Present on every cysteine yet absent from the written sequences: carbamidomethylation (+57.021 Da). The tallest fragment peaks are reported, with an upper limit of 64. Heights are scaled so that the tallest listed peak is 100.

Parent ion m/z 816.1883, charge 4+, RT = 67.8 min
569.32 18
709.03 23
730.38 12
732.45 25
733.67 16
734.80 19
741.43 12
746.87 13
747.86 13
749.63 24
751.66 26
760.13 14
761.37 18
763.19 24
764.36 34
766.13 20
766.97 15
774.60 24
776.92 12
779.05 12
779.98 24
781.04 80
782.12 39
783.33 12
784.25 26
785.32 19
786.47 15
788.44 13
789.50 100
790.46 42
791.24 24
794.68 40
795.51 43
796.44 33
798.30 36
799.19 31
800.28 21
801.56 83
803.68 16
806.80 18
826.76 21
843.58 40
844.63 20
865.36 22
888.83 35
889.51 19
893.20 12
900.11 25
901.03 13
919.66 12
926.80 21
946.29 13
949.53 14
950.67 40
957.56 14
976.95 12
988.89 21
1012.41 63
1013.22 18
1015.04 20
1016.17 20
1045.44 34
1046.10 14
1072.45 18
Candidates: {"KVADALAN(deam)AAGHLDDLPGALSALSDLHAHKLR": "weak", "KVADALANAAGHLDDLPGALSALSDLHAHKLR as its M+1 isotope": "very weak"}
The extra dalton could be deamidation or an isotope peak.
Matched peaks, assuming the first:
569.32 18 ?
709.03 23 ?
730.38 12 ?
732.45 25 ?
733.67 16 ?
734.80 19 ?
741.43 12 ?
746.87 13 ?
747.86 13 ?
749.63 24 ?
751.66 26 ?
760.13 14 ?
761.37 18 y6
763.19 24 ?
764.36 34 ?
766.13 20 ?
766.97 15 ?
774.60 24 ?
776.92 12 ?
779.05 12 ?
779.98 24 ?
781.04 80 ?
782.12 39 ?
783.33 12 ?
784.25 26 ?
785.32 19 ?
786.47 15 ?
788.44 13 ?
789.50 100 ?
790.46 42 ?
791.24 24 ?
794.68 40 ?
795.51 43 ?
796.44 33 ?
798.30 36 ?
799.19 31 ?
800.28 21 ?
801.56 83 ?
803.68 16 ?
806.80 18 ?
826.76 21 ?
843.58 40 y16++
844.63 20 ?
865.36 22 ?
888.83 35 y26+++
889.51 19 ?
893.20 12 ?
900.11 25 y17++
901.03 13 ?
919.66 12 ?
926.80 21 ?
946.29 13 ?
949.53 14 ?
950.67 40 ?
957.56 14 y18++
976.95 12 ?
988.89 21 ?
1012.41 63 y30+++
1013.22 18 ?
1015.04 20 y19++
1016.17 20 ?
1045.44 34 y31+++
1046.10 14 ?
1072.45 18 ?

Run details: enzyme=trypsin. Peptide fragmentation: CID. Low-resolution MS/MS; allow 0.5 m/z on fragment masses.